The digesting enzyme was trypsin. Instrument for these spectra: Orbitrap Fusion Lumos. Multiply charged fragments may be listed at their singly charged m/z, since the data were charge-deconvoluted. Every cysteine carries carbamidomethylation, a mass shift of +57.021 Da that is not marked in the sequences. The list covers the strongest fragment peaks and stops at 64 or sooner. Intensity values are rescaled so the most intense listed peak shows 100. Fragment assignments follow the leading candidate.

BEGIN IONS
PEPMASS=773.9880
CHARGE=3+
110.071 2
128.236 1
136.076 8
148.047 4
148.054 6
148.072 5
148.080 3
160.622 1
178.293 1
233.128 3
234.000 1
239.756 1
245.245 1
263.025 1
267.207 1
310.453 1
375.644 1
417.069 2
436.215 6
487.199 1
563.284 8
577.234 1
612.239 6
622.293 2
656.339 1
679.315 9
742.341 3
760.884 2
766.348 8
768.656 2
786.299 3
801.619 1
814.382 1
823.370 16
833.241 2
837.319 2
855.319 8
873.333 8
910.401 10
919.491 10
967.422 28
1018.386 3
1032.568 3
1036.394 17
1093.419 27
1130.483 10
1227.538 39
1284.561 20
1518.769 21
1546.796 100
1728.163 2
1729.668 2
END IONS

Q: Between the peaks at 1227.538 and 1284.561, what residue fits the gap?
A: The gap comes to 57.023. The residue that fits is glycine (G), residue mass 57.021.

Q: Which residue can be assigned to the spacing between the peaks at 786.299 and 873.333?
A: Difference 87.034, in line with serine (S) (residue mass 87.032).

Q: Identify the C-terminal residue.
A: It is arginine (R).

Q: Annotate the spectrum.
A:
immonium H: 110.071
immonium Y: 136.076
y4: 436.215
b7: 612.239
y5: 622.293
y6: 679.315
y7: 766.348
b9: 786.299
y8: 823.370
b10-H2O: 855.319
b10: 873.333
y9: 910.401
y10: 967.422
b11-H2O: 1018.386
b11: 1036.394
b12: 1093.419
y11: 1130.483
y12: 1227.538
y13: 1284.561

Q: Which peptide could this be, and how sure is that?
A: HGSGSGQ(deam)SSSYGPYGSGSGWSSSR
Chance of being right: 0.90

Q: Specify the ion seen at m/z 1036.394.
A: Identity of m/z 1036.394: b11 - the first 11 residues (HGSGSGQSSSY), charge 1+.

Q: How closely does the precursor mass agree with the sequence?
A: The calculated value is m/z 773.9881, and the resulting error is -0.1 ppm.

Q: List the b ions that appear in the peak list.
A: b7, b9, b10, b11 and b12.